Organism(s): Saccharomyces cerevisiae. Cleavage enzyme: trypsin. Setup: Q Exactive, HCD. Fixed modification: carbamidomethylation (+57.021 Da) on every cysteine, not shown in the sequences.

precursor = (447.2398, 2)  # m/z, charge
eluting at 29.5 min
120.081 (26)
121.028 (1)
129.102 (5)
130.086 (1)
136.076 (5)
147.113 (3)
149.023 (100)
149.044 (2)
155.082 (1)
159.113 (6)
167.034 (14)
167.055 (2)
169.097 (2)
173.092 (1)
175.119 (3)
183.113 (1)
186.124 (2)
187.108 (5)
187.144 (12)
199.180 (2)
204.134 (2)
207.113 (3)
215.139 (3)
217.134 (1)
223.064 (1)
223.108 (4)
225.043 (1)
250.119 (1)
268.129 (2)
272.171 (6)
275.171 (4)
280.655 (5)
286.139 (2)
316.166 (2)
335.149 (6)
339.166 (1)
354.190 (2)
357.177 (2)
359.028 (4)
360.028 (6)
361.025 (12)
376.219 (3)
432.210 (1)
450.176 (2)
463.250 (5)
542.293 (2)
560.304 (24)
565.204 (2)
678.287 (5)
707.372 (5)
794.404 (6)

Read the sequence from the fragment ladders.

The precursor appears at m/z 447.2398 with charge 2+; its neutral mass is 892.465 Da.

Starting from water plus a proton (19.018), the y series reads from the C-terminus:
y1 147.113: +128.095 = K
y2 204.134: +57.021 = G
y3 275.171: +71.037 = A
y4 376.219: +101.048 = T
y5 463.250: +87.031 = S
y6 560.304: +97.054 = P
y7 707.372: +147.068 = F
y8 794.404: +87.032 = S
From the last y ion up to MH+: 99.07 = V

The match is VSFPSTAGK (calculated mass 892.465 Da).

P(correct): 0.99
Fragment annotation:
  147.113 y1+
  204.134 y2+
  275.171 y3+
  376.219 y4+
  463.250 y5+
  560.304 y6+
  280.655 y6++
  707.372 y7+
  354.190 y7++
  794.404 y8+
  187.108 b2+
  129.102 y1-H2O+
  130.086 y1-NH3+
  186.124 y2-H2O+
  542.293 y6-H2O+
  169.097 b2-H2O+
  316.166 b3-H2O+
  159.113 a2+
  268.129 internal-PST-H2O
  286.139 internal-PST
  357.177 internal-PSTA
  120.081 imm F